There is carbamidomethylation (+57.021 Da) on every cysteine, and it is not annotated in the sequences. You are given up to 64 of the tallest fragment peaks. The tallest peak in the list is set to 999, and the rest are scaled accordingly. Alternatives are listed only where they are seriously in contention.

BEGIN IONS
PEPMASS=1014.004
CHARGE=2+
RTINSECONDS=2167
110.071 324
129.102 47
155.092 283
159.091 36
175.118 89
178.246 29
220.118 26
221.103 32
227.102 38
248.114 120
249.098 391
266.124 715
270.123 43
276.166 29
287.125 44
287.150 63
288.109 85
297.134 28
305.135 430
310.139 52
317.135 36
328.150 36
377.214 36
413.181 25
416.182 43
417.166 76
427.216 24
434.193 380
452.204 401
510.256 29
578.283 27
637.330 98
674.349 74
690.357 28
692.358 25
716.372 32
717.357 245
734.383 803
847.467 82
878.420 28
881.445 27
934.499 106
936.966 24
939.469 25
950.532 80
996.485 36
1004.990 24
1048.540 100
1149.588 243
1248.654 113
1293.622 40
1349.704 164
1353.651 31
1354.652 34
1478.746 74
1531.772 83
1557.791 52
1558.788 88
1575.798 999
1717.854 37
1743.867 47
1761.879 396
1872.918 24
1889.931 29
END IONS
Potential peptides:
1) HQWPETVTNSIPPYTTR (0.99)
PTMs: none | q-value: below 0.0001
Assigned peaks: 1575.798 (y14); 734.383 (y6); 266.124 (b2); 452.204 (b3); 1761.879 (y15); 249.098 (b2-NH3); 434.193 (b3-H2O); 110.071 (immonium H); 717.357 (y6-NH3); 1149.588 (y10); 1349.704 (y12); 248.114 (b2-H2O); 1248.654 (y11); 934.499 (y8); 1048.540 (y9); 637.330 (y5); 175.118 (y1); 1558.788 (y14-H2O isotope); 847.467 (y7); 1478.746 (y13); 310.139 (PET-H2O internal); 1557.791 (y14-H2O); 1743.867 (y15-H2O); 1293.622 (b11); 227.102 (PE internal); 377.214 (y3); 159.091 (immonium W); 328.150 (PET internal); 716.372 (y6-H2O); 276.166 (y2); 1889.931 (y16); 878.420 (b7); 881.445 (y15²⁺); 413.181 (WPE internal); 1004.990 (p-H2O²⁺); 936.966 (y16-NH3²⁺); 427.216 (PETV internal); 1872.918 (y16-NH3)

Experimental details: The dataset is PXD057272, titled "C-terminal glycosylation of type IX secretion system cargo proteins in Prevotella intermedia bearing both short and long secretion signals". Taxonomy: Prevotella intermedia ATCC 25611 = DSM 20706. Sample conditions: strain: ATCC 25611; medium: brain-heart infusion and tryptic soy broth with hemin, vitamin K and cysteine; time: 24 h growth. Digest: trypsin. Measured on Orbitrap Fusion Lumos.